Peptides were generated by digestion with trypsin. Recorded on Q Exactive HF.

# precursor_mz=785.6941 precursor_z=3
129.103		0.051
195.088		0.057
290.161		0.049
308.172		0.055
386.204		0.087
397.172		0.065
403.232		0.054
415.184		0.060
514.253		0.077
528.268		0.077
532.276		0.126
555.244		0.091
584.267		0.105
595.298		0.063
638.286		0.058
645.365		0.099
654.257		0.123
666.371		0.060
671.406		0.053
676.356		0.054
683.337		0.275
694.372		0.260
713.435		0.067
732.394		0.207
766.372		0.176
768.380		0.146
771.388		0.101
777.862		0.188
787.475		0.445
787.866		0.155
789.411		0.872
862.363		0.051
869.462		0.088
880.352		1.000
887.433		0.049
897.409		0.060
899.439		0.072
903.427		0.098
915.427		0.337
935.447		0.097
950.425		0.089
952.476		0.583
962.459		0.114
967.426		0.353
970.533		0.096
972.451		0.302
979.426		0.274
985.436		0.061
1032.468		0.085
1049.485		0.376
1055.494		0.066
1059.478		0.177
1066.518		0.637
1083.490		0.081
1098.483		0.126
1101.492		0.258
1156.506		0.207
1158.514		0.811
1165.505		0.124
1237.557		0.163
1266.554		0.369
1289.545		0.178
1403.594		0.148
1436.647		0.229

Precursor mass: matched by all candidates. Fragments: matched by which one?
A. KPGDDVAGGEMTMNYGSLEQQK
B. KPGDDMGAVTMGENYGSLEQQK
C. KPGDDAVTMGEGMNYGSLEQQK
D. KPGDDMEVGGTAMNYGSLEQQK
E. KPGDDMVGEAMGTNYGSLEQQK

C
Compare the matched b and y ions: 12 for A, 11 for B, 16 for C, 11 for D and 10 for E.

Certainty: 99%
Fragment ions: {"y1-H2O": 129.103, "y3-NH3": 386.204, "y3": 403.232, "y4": 532.276, "int PGDDAV": 555.244, "b6": 584.267, "y5": 645.365, "b7": 683.337, "y6": 732.394, "b8-H2O": 766.372, "y7": 789.411, "a9": 887.433, "b9-H2O": 897.409, "b9": 915.427, "y8-NH3": 935.447, "y8": 952.476, "b10": 972.451, "y18++": 979.426, "y9-NH3": 1049.485, "y9": 1066.518, "b11-H2O": 1083.490, "b11": 1101.492, "b12": 1158.514, "y11-NH3": 1237.557, "b13": 1289.545, "b14": 1403.594}